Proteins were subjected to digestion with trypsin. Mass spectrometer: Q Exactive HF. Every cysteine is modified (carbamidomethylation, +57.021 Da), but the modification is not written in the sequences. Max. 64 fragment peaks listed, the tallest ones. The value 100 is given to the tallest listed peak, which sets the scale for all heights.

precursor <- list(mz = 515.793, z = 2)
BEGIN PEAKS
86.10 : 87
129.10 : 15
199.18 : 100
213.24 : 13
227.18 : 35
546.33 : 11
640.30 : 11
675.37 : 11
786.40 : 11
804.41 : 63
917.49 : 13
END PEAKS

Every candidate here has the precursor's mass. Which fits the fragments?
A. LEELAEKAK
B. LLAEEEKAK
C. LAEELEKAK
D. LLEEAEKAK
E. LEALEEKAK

Answer: D, LLEEAEKAK. Compare the matched b and y ions: 2 for A, 3 for B, 1 for C, 5 for D and 1 for E.

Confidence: 99%
Identified fragments:
546.33,y5+
675.37,y6+
804.41,y7+
917.49,y8+
227.18,b2+
129.10,y1-H2O+
786.40,y7-H2O+
199.18,a2+
86.10,imm. L/I